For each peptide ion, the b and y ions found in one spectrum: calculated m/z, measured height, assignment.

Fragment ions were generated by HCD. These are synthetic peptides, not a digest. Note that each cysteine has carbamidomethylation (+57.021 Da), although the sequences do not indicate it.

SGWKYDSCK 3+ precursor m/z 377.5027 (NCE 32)
145.061 27 b2
147.113 74 y1
307.143 40 y2
394.175 75 y3
400.684 13 y6++
509.202 43 y4
672.266 100 y5
800.361 44 y6

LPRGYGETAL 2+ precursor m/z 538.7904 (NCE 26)
132.102 66 y1
203.139 67 y2
304.187 10 y3
367.245 3 b3
387.201 8 b7++
437.725 46 b8++
473.243 56 b9++
482.248 9 y9++
587.330 9 b5
644.352 6 b6
773.394 60 b7
866.437 4 y8
874.442 100 b8
945.479 95 b9
963.489 14 y9

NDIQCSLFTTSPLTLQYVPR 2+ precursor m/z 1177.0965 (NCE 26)
175.119 6 y1
230.077 20 b2
272.172 78 y2
343.161 36 b3
371.240 24 y3
471.220 20 b4
534.303 20 y4
631.250 16 b5
662.362 34 y5
718.282 13 b6
775.446 18 y6
831.367 18 b7
876.494 18 y7
978.435 17 b8
989.578 2 y8
1006.019 6 y17++
1079.483 9 b9
1086.631 100 y9
1173.663 73 y10
1180.530 2 b10
1267.562 2 b11
1274.710 58 y11
1375.758 89 y12
1522.826 79 y13
1635.911 18 y14
1691.831 1 b15
1722.943 17 y15
1882.973 13 y16

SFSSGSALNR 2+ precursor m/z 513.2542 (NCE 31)
175.119 4 y1
235.108 28 b2
289.162 3 y2
322.140 6 b3
396.204 1 y8++
402.246 5 y3
473.283 8 y4
560.315 11 y5
617.337 34 y6
704.369 31 y7
791.401 100 y8

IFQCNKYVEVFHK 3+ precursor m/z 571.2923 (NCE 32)
147.113 53 y1
261.160 25 b2
284.172 44 y2
389.218 7 b3
396.197 4 b6++
431.240 30 y3
461.245 4 y7++
525.293 5 y8++
530.309 24 y4
582.314 4 y9++
659.351 48 y5
662.329 45 y10++
726.359 35 y11++
758.420 36 y6
783.382 5 b12++
791.387 23 b6
799.893 100 y12++
921.483 37 y7
954.450 10 b7
1049.578 4 y8
1163.621 12 y9
1182.561 5 b9
1323.651 8 y10

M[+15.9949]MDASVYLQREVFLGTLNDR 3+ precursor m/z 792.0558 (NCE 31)
175.119 29 y1
279.083 33 b2
290.146 1 y2
394.110 38 b3
404.189 4 y3
465.147 12 b4
468.251 1 y8++
517.273 5 y4
552.179 3 b5
618.321 6 y5
651.248 1 b6
660.357 9 y11++
670.802 8 b11++
675.342 39 y6
724.386 12 y12++
780.928 24 y13++
788.426 17 y7
814.311 1 b7
862.460 67 y14++
911.994 34 y15++
935.495 25 y8
955.510 72 y16++
991.029 66 y17++
1034.563 8 y9
1048.542 100 y18++
1114.062 16 y19++
1163.605 5 y10

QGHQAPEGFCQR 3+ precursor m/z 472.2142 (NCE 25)
175.119 10 y1
232.108 8 y3++
261.625 18 b5++
303.178 9 y2
305.642 20 y4++
310.151 13 b6++
323.146 11 b3
374.672 15 b7++
403.183 5 b8++
447.200 91 y7++
451.205 7 b4
463.208 85 y3
482.719 5 y8++
522.242 54 b5
610.277 29 y4
667.298 100 y5
748.337 3 b7
796.341 36 y6
805.359 14 b8
893.393 32 y7

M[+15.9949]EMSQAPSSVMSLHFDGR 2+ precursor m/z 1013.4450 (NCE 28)
175.119 7 y1
232.140 23 y2
347.167 5 y3
408.126 12 b3
494.236 6 y4
623.216 6 b5
631.295 31 y5
694.253 31 b6
831.411 11 y7
962.451 7 y8
1332.636 100 y12
1403.674 29 y13